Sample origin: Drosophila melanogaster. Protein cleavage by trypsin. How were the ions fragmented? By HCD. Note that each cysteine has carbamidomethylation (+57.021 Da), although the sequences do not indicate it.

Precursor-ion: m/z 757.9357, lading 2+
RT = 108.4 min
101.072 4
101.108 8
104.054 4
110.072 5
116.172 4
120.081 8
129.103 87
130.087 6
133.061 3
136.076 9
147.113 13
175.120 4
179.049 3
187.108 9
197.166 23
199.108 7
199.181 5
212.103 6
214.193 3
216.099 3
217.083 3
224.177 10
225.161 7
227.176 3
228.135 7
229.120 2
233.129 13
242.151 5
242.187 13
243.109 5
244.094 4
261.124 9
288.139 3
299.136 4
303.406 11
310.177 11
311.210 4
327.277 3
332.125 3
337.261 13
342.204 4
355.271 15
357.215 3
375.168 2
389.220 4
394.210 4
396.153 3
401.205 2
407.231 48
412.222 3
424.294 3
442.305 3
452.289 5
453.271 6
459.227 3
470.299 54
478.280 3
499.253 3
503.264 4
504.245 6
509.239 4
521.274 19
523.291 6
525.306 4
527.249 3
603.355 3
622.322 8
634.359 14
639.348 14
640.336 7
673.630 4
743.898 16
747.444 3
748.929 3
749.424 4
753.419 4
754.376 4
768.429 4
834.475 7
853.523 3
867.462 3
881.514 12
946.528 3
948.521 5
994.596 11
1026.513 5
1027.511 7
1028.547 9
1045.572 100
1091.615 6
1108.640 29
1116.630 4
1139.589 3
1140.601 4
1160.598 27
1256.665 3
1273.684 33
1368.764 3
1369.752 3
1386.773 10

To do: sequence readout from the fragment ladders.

At charge 2+, a precursor m/z of 757.9357 gives a neutral mass of 1513.857 Da.

The y ions, taken from the C-terminus, build up from water plus a proton (19.018):
y1 147.113: +128.095 = K
y2 310.177: +163.064 = Y
y3 407.231: +97.054 = P
y4 521.274: +114.043 = N
y5 634.359: +113.085 = L/I
y6 747.444: +113.085 = L/I
y7 834.475: +87.031 = S
y8 948.521: +114.046 = N
y9 1045.572: +97.051 = P
y10 1160.598: +115.026 = D
y11 1273.684: +113.086 = L/I
y12 1386.773: +113.089 = L/I
Last y ion to whole peptide (MH+): 128.09 = K

b series, read from the N-terminus, starting from a proton (1.007):
b2 242.187: +241.180 = a gap that fits K + L/I (order open)
b3 355.271: +113.084 = L/I
b4 470.299: +115.028 = D
b 768.429: +298.130 = a gap that this step does not resolve
b 881.514: +113.085 = L/I
b 994.596: +113.082 = L/I
b 1108.640: +114.044 = N
b 1368.764: +260.124 = a gap that fits L/I + M(+15.99), or P + Y (order open)
MH+ - H2O - last b ion: 128.09 = K

The peptide matched here is KLLDPNSILNPYK; its mass is calculated as 1513.850 Da. Caveat: nothing in these steps tells L from I.

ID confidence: secure, 99%
Ions assigned: 101.108 a1, 129.103 y1-H2O, 130.087 y1-NH3, 136.076 Imm-Y, 147.113 y1, 199.181 LL-CO internal, 212.103 PN internal, 214.193 a2, 224.177 b2-H2O, 225.161 b2-NH3, 227.176 LL internal, 228.135 LN internal, 229.120 LD internal, 233.129 PY-CO internal, 242.187 b2, 261.124 PY internal, 299.136 PNS internal, 310.177 y2, 327.277 a3, 337.261 b3-H2O, 342.204 LLD internal, 355.271 b3, 375.168 NPY internal, 389.220 y3-H2O, 407.231 y3, 412.222 PNSI internal, 442.305 a4, 452.289 b4-H2O, 453.271 b4-NH3, 470.299 b4, 503.264 y4-H2O, 504.245 y4-NH3, 521.274 y4, 523.291 y9^2+, 525.306 PNSIL internal, 603.355 b11^2+, 634.359 y5, 639.348 PNSILN internal, 747.444 y6, 748.929 parent-H2O^2+, 749.424 parent-NH3^2+, 768.429 b7, 834.475 y7, 853.523 a8, 881.514 b8, 948.521 y8, 994.596 b9, 1028.547 y9-NH3, 1045.572 y9, 1091.615 b10-NH3, 1108.640 b10, 1160.598 y10, 1256.665 y11-NH3, 1273.684 y11, 1368.764 b12, 1369.752 y12-NH3, 1386.773 y12